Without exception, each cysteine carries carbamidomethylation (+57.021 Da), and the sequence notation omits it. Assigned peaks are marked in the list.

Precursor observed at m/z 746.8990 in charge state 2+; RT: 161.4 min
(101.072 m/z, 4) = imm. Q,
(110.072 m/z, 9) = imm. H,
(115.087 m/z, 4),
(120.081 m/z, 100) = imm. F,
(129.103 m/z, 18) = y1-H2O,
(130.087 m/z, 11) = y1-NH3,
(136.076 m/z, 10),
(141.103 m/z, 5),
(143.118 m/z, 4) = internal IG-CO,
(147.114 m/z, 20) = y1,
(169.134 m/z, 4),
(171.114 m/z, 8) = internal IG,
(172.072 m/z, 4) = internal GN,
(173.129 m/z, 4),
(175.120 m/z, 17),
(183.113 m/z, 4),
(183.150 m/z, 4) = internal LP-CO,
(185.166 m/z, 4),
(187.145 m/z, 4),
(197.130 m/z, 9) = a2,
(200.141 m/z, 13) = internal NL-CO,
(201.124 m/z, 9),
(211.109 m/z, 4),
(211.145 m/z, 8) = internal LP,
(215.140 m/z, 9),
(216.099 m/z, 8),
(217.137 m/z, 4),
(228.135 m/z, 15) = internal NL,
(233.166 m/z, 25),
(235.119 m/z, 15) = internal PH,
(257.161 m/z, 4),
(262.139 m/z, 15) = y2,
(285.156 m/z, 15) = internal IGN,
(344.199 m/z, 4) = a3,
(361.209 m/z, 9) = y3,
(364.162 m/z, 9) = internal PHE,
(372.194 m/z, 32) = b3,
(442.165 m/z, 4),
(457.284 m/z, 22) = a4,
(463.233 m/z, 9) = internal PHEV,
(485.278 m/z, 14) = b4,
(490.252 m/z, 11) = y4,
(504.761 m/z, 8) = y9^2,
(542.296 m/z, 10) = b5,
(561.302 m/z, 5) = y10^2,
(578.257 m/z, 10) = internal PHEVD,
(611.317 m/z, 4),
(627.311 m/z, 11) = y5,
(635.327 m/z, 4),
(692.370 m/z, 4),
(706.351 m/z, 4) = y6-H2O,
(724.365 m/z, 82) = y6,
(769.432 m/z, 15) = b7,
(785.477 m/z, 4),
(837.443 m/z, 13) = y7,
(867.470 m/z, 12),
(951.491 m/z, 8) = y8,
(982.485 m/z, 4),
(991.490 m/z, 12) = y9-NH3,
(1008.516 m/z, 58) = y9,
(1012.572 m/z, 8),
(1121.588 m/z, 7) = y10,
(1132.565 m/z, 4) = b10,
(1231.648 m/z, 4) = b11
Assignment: [Gln->pyro-Glu]-QLFIGNLPHEVDK (high)
Monoisotopic mass: 1491.7722 Da | Explained intensity: 79% | Source protein: Ras GTPase-activating protein-binding protein 1 (G3BP1, Q13283) | Protein positions: 341-353 | Neutral mass: 1491.783 Da | Order taken from the database: Q1-F3

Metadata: Derived from Homo sapiens. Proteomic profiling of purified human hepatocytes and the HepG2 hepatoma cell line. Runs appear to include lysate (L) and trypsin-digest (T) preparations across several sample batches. Sample details: method: Q Exactive, LC-MS/MS. Dissociation method: HCD.